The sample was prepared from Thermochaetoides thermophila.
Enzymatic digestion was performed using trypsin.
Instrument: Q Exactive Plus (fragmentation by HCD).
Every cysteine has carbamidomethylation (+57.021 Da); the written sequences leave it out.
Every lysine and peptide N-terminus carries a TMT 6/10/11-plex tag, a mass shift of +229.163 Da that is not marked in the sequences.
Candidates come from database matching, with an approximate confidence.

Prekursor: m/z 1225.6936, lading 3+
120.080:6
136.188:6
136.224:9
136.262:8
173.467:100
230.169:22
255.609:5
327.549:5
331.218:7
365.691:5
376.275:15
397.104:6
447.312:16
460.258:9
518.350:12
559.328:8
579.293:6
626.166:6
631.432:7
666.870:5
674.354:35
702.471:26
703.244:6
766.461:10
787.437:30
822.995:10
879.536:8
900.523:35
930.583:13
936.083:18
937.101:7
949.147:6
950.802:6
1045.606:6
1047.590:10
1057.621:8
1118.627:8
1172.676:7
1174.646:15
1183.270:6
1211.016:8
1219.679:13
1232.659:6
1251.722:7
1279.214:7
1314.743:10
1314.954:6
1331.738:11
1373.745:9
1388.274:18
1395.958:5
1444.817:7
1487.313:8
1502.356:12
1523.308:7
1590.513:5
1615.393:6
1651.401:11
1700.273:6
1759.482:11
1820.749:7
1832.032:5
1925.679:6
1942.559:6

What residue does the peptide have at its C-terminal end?
Residue: lysine (K).

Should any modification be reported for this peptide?
Modifications to report: none.

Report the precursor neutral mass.
Using (m/z − 1.00728) × 3, the mass is 3674.059 Da.

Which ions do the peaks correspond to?
y1 +K at 376.275, y2 +A at 447.312, y3 +A at 518.350, y4 +L at 631.432, y5 +A at 702.471, y7 +LD at 930.583, y8 +D at 1045.606, y9 +E at 1174.646, y10(2+) +K at 766.461, y11(2+) +L at 822.995, y12(2+) +L at 879.536, y13(2+) +I at 936.083, y15(2+) +QD at 1057.621, y17(2+) +TE at 1172.676, y19(2+) +NV at 1279.214, y20(2+) +A at 1314.743, y21(2+) +F at 1388.274, y22(2+) +I at 1444.817, b1 +T at 331.218, b2 +E at 460.258, b3 +V at 559.328, b4 +D at 674.354, b5 +L at 787.437, b6 +I at 900.523, b7 +F at 1047.590, b8 +A at 1118.627, b9 +N at 1232.659, b10 +V at 1331.738, b22(2+) at 1487.313, precursor-H2O(3+) at 1219.679, F immonium at 120.080, intact tag at 230.169

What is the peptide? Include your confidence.
1. TEVDLIFANVTEQDILLKEDLDALAAK - confident

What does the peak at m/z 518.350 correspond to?
The identity of the m/z 518.350 peak is y3: the last 3 residues (AAK), charge 1+.